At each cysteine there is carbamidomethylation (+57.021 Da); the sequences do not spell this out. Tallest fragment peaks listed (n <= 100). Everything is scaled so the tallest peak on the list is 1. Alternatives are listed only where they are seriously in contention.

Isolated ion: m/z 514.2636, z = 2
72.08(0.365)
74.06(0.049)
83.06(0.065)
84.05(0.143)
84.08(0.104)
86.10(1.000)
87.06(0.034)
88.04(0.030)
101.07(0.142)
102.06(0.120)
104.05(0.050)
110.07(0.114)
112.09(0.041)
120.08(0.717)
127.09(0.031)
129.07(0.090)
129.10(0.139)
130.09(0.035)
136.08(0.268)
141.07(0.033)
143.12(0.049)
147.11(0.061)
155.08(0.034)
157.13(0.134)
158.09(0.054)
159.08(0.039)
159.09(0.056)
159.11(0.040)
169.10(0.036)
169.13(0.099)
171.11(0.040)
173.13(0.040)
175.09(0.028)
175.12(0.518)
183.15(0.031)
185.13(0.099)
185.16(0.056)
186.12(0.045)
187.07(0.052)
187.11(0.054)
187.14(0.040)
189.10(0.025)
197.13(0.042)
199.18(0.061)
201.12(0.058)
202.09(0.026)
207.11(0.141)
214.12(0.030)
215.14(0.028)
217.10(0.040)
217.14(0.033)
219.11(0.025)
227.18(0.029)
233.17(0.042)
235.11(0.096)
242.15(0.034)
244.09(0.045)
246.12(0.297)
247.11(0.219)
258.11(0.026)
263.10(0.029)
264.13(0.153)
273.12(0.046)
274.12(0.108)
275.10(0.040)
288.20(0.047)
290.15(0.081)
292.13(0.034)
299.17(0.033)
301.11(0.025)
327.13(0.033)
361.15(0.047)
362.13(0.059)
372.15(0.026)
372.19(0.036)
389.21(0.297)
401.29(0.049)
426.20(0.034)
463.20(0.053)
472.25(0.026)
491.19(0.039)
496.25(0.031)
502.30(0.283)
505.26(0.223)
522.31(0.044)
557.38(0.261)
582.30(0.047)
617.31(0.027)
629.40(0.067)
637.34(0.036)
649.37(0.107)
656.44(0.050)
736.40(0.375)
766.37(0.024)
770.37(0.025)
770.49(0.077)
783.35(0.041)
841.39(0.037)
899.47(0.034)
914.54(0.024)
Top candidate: QYSFIVDR
Probability: 0.99
Also possible: none close
PTMs: none
From protein: Large ribosomal subunit protein uL23 (rplW, Q1D773)
Protein positions: 25-32
Protein's organism: Myxococcus xanthus
Neutral mass: 1026.513 Da
Fragment annotation: 86.10 Imm-L/I, 120.08 Imm-F, 175.12 y1, 736.40 y6, 72.08 Imm-V, 389.21 y3, 502.30 y4, 136.08 Imm-Y, 505.26 precursor-18(2+), 264.13 a2, 84.05 Imm-Q-17, 101.07 a1, 207.11 internal SF-28, 274.12 b2-18, 649.37 y5, 235.11 internal SF, 290.15 y2, 362.13 b3-17, 158.09 y1-17, 361.15 b3-18, 273.12 y2-17, 112.09 Imm-R-17, 217.10 internal SF-18, 275.10 b2-17, 292.13 b2, 899.47 y7, 88.04 Imm-D

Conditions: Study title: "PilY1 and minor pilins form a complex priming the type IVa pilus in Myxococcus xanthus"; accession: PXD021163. Organism of origin: Myxococcus xanthus DK 1622. Sample conditions: strain: DK1622 derivative. For digestion, trypsin was used. Run on Q Exactive.